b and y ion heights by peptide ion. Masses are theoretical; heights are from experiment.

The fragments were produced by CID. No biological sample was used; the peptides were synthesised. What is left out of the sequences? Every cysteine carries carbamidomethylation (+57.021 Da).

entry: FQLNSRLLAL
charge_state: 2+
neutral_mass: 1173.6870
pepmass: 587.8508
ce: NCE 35
x: [203.139,276.134,316.223,373.701,389.218,393.745,429.307,430.243,450.287,486.785,503.261,514.317,522.303,672.440,746.394,786.483,859.478,899.567,972.562,1027.626,1043.600]
relInt: [0.190,0.350,0.030,0.020,0.100,0.030,0.060,0.120,0.030,0.410,0.060,0.620,1.000,0.120,0.150,0.320,0.220,0.860,0.750,0.020,0.090]
label: ["y2","b2","y3","b6²⁺","b3","y7²⁺","y4","b7²⁺","y8²⁺","b8²⁺","b4","y9²⁺","b9²⁺","y6","b6","y7","b7","y8","b8","y9","b9"]

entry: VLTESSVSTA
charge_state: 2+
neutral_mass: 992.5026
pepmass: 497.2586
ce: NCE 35
x: [191.103,213.160,278.135,314.207,377.203,443.250,464.235,530.282,551.267,617.314,680.310,716.383,781.357,803.415,904.462]
relInt: [0.085,0.085,0.340,0.043,0.106,1.000,0.234,0.085,0.128,0.149,0.106,0.468,0.064,0.085,0.106]
label: ["y2","b2","y3","b3","y4","b4","y5","b5","y6","b6","y7","b7","y8","b8","b9"]

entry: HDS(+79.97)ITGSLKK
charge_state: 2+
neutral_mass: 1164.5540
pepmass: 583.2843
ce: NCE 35
x: [253.093,275.208,317.200,388.292,389.642,420.091,457.241,475.324,510.232,514.755,532.345,633.393,634.223,691.245,746.477,778.277,891.361,913.475,1019.456,1028.502]
relInt: [1.000,0.120,0.020,0.100,0.030,0.110,0.070,0.110,0.060,0.170,0.360,0.500,0.160,0.090,0.400,0.070,0.260,0.720,0.400,0.160]
label: ["b2","y2","y6²⁺","y3","b7²⁺","b3","y8²⁺","y4","b9²⁺","y9²⁺","y5","y6","b5","b6","y7","b7","b8","y8","b9","y9"]

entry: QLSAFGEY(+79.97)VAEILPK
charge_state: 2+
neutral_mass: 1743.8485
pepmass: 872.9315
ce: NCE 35
x: [244.166,329.182,357.250,400.219,470.334,506.759,547.287,571.281,599.376,604.309,670.413,673.326,708.844,733.352,752.360,769.482,808.902,976.381,1012.511,1075.450,1141.554,1146.487,1198.576,1275.529,1345.644,1388.613,1416.681,1501.697,1503.713,1598.750,1616.797]
relInt: [0.020,0.020,0.320,0.050,0.110,0.030,0.080,0.030,0.210,0.040,0.240,0.310,0.120,0.040,0.110,0.200,0.180,0.040,0.310,0.060,0.140,0.070,1.000,0.070,0.310,0.090,0.090,0.130,0.150,0.030,0.010]
label: ["y2","b3","y3","b4","y4","y8²⁺","b5","y9²⁺","y5","b6","y6","y11²⁺","y12²⁺","b7","y13²⁺","y7","y14²⁺","b8","y8","b9","y9","b10","y10","b11","y11","b12","y12","b13","y13","b14","y14"]

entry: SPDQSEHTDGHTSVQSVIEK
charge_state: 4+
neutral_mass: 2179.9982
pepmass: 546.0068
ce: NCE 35
x: [185.092,244.658,276.155,300.119,352.203,389.239,391.159,397.827,401.737,428.178,433.889,441.683,445.253,460.520,488.308,493.543,495.777,499.197,513.258,527.707,536.229,556.273,564.306,565.240,575.340,585.283,592.817,596.237,598.263,627.969,644.252,646.761,650.331,690.277,698.663,700.854,703.398,739.811,769.384,802.467,803.840,847.356,877.421,889.499,896.890,953.432,990.547]
relInt: [0.138,0.034,0.069,0.103,0.069,0.172,0.241,0.069,0.069,0.069,0.034,0.034,0.034,0.345,0.276,0.172,0.276,0.207,0.138,0.103,0.069,0.034,0.069,0.069,0.517,0.138,0.172,0.276,0.069,0.448,0.069,0.103,0.138,0.138,1.000,0.414,0.724,0.103,0.069,0.345,0.241,0.069,0.103,0.241,0.138,0.034,0.069]
label: ["b2","y4²⁺","y2","b3","y6²⁺","y3","b7²⁺","b11³⁺","y7²⁺","b4","y12³⁺","b8²⁺","y8²⁺","b13³⁺","y4","b14³⁺","y9²⁺","b9²⁺","y14³⁺","b10²⁺","b15³⁺","y15³⁺","y10²⁺","b16³⁺","y5","y16³⁺","y11²⁺","b11²⁺","b17³⁺","y17³⁺","b6","b12²⁺","y12²⁺","b13²⁺","y19³⁺","y13²⁺","y6","b14²⁺","y14²⁺","y7","b15²⁺","b16²⁺","y16²⁺","y8","b17²⁺","b18²⁺","y9"]

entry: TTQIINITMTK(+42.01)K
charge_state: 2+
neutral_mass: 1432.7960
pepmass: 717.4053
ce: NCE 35
x: [317.218,331.161,382.223,418.266,444.245,495.786,549.307,557.329,616.358,644.352,650.354,666.881,671.372,763.438,784.456,877.481,885.504,990.565,1016.544,1103.649,1117.592,1231.708,1287.698]
relInt: [0.100,0.130,0.010,0.380,0.330,0.020,0.480,0.290,0.560,0.020,0.930,0.050,0.110,0.220,0.380,1.000,0.250,0.920,0.230,0.390,0.120,0.120,0.120]
label: ["y2","b3","y6²⁺","y3","b4","y8²⁺","y4","b5","y10²⁺","b11²⁺","y5","y11²⁺","b6","y6","b7","y7","b8","y8","b9","y9","b10","y10","b11"]

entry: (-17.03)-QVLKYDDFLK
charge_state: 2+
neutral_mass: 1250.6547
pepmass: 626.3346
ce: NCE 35
x: [260.197,407.265,452.287,464.742,521.284,522.292,615.350,637.319,730.377,800.383,845.404,928.477,992.472,1041.562,1105.556]
relInt: [0.060,0.410,0.030,0.210,0.150,0.320,0.160,0.250,0.240,1.000,0.460,0.130,0.070,0.020,0.090]
label: ["y2","y3","b4","y7²⁺","y8²⁺","y4","b5","y5","b6","y6","b7","y7","b8","y8","b9"]

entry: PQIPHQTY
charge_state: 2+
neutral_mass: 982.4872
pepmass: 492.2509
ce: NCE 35
x: [182.081,226.119,283.129,287.161,339.203,351.190,379.695,401.714,411.187,436.255,443.725,548.246,573.314,645.299,701.373,758.383,802.421,886.442]
relInt: [0.120,0.800,0.330,0.040,0.710,0.570,0.120,0.910,0.230,0.090,0.030,0.120,0.430,1.000,0.430,0.570,0.050,0.050]
label: ["y1","b2","y2","b5²⁺","b3","b6²⁺","y6²⁺","b7²⁺","y3","b4","y7²⁺","y4","b5","y5","b6","y6","b7","y7"]

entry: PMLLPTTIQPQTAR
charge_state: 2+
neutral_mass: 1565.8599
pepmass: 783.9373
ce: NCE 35
x: [229.101,246.156,342.185,347.204,455.269,457.756,475.262,508.280,552.321,556.807,572.315,613.349,653.369,669.891,700.374,735.411,754.417,813.458,867.501,914.505,995.559,1015.553,1112.606,1220.671,1225.690,1321.718,1338.774,1392.755]
relInt: [0.040,0.020,0.220,0.020,0.250,0.050,0.040,0.010,0.050,0.080,0.190,0.070,0.100,0.050,0.150,0.030,0.030,0.080,0.070,0.030,0.080,0.050,1.000,0.030,0.070,0.020,0.030,0.020]
label: ["b2","y2","b3","y3","b4","y8²⁺","y4","y9²⁺","b5","y10²⁺","y5","y11²⁺","b6","y12²⁺","y6","y13²⁺","b7","y7","b8","y8","b9","y9","y10","b11","y11","b12","y12","b13"]

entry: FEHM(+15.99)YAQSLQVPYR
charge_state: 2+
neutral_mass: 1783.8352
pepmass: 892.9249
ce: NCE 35
x: [338.182,414.177,435.235,534.303,561.213,562.247,626.277,662.362,686.340,724.276,754.869,775.446,795.313,819.391,862.478,923.372,990.537,1010.404,1061.574,1123.488,1224.637,1251.546,1350.615,1371.673,1508.731,1610.731]
relInt: [0.011,0.063,0.842,0.274,0.084,0.011,0.011,0.200,0.032,0.158,0.832,0.116,0.179,0.021,0.379,0.126,0.274,0.074,0.326,0.095,0.316,0.263,1.000,0.168,0.011,0.032]
label: ["y2","b3","y3","y4","b4","b9²⁺","b10²⁺","y5","y11²⁺","b5","y12²⁺","y6","b6","y13²⁺","y7","b7","y8","b8","y9","b9","y10","b10","b11","y11","y12","b13"]

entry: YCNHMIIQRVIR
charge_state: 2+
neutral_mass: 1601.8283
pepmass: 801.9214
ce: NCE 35
x: [288.203,324.101,387.271,392.761,438.144,466.710,514.823,530.739,543.373,575.203,583.353,608.789,640.374,658.324,671.431,706.244,714.866,720.390,784.515,819.328,897.599,932.412,1028.640,1060.470,1216.571,1315.640,1428.724]
relInt: [0.039,0.059,0.039,0.020,0.039,0.020,0.020,0.078,0.098,0.216,0.274,0.098,0.157,0.235,0.118,0.314,0.196,0.137,1.000,0.196,0.059,0.118,0.098,0.078,0.039,0.059,0.412]
label: ["y2","b2","y3","y6²⁺","b3","b7²⁺","y8²⁺","b8²⁺","y4","b4","y9²⁺","b9²⁺","y10²⁺","b10²⁺","y5","b5","b11²⁺","y11²⁺","y6","b6","y7","b7","y8","b8","b9","b10","b11"]

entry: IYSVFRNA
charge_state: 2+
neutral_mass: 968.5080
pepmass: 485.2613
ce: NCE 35
x: [204.098,277.155,303.672,347.188,360.199,364.187,428.719,440.737,463.255,507.267,606.336,610.324,693.368,766.425,856.431]
relInt: [0.020,0.380,0.030,0.020,0.060,0.090,0.020,0.100,0.170,0.260,0.100,0.020,1.000,0.060,0.050]
label: ["y2","b2","y5²⁺","y6²⁺","y3","b3","y7²⁺","b7²⁺","b4","y4","y5","b5","y6","b6","y7"]

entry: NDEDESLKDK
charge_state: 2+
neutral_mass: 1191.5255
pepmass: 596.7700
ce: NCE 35
x: [230.077,262.140,359.120,360.200,390.235,417.714,466.204,474.147,482.235,503.319,523.717,539.749,590.351,690.221,719.393,803.305,834.420,931.400,963.463,1046.427,1078.490]
relInt: [0.179,0.322,0.214,0.071,0.179,0.071,0.071,0.428,1.000,0.143,0.107,0.893,0.464,0.036,0.536,0.107,0.571,0.107,0.643,0.286,0.036]
label: ["b2","y2","b3","y6²⁺","y3","y7²⁺","b8²⁺","b4","y8²⁺","y4","b9²⁺","y9²⁺","y5","b6","y6","b7","y7","b8","y8","b9","y9"]